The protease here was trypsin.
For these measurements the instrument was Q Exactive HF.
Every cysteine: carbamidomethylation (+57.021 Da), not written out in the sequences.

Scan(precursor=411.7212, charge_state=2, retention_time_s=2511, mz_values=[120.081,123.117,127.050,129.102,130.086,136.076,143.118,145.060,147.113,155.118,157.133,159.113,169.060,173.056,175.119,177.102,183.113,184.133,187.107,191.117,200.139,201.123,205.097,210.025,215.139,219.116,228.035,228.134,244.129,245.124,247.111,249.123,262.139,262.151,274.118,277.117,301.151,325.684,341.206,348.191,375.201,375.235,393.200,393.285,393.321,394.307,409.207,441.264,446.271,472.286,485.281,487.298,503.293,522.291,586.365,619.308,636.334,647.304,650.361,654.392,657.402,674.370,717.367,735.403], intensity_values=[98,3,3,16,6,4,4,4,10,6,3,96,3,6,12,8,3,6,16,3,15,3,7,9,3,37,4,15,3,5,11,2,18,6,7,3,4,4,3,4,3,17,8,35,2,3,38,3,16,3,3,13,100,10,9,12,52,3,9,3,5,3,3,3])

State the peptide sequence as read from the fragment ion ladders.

For precursor m/z 411.7212 and charge 2+: neutral mass 821.428 Da.

y series read C-terminus first; origin at water plus a proton (19.018):
y1 147.113: +128.095 = K
y2 262.139: +115.026 = D
y3 409.207: +147.068 = F
y4 522.291: +113.084 = L/I
y5 636.334: +114.043 = N
y6 735.403: +99.069 = V
Gap from the last y ion to MH+: 87.03 = S

b-ion ladder, read starting at the N-terminus, from a single proton (1.007):
b2 187.107: +186.100 = possibly S + V
b3 301.151: +114.044 = N

The peptide SVNIFDK is the match, with a theoretical mass of 821.428 Da. These steps cannot tell L from I.

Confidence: 0.99
Fragment ions: 120.081 imm F, 129.102 y1-H2O, 130.086 y1-NH3, 147.113 y1, 159.113 a2, 187.107 b2, 200.139 internal NI-CO, 228.134 internal NI, 244.129 y2-H2O, 262.139 y2, 301.151 b3, 375.201 internal NIF, 409.207 y3, 522.291 y4, 619.308 y5-NH3, 636.334 y5, 735.403 y6
Likely also present: EGFELAVSRPK, charge 3, m/z 411.56; its peaks: 487.298 y4, 586.365 y5, 647.304 b6, 657.402 y6